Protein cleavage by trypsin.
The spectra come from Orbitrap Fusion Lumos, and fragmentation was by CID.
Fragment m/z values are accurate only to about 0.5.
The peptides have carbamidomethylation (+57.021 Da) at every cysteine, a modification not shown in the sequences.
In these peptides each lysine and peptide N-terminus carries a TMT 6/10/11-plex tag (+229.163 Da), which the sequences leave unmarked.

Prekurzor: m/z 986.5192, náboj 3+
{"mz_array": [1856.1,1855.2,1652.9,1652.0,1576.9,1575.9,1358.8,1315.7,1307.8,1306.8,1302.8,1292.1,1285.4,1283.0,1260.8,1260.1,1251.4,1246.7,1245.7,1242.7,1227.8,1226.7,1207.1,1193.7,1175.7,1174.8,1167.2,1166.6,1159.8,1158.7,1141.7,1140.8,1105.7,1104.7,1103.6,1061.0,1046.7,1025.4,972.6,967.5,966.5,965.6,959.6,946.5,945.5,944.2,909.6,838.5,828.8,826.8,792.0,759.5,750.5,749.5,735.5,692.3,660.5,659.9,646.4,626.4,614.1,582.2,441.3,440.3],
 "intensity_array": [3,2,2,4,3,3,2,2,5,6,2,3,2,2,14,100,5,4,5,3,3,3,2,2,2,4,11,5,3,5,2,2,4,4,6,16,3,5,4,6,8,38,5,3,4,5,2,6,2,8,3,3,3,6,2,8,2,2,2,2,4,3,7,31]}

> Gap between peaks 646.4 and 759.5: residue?
It works out to 113.1, which fits leucine or isoleucine (L/I) (residue mass 113.1).

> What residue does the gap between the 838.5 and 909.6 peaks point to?
Peak-to-peak difference 71.1; matches alanine (A), residue mass 71.0.

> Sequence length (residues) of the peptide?
It has 28 residues.

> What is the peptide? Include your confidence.
VGEMINVSVSGPSLLAAHGAPDADPAPR
Chance of being right: 0.99

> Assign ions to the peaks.
y4: 440.3
y6: 626.4
y8: 838.5
y9: 909.6
y11: 1103.6
y12: 1174.8
y14: 1358.8
b4: 646.4
b5: 759.5
b7: 972.6
b9: 1158.7
b11: 1302.8
b17: 1855.2
b20^2: 1061.0
b22^2: 1166.6
b24^2: 1260.1
b9-H2O: 1140.8
y4 isotope: 441.3
y11 isotope: 1104.7
b9 isotope: 1159.8
y12 isotope: 1175.7

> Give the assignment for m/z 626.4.
What appears at m/z 626.4 is y6, namely the last 6 residues (ADPAPR), charge 1+.

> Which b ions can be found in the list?
b4, b5, b7, b9, b11, b17, b20, b22 and b24.

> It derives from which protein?
Insulin-induced gene 1 protein (INSIG1, O15503), residues 34 to 61.

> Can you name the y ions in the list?
y4, y6, y8, y9, y11, y12 and y14.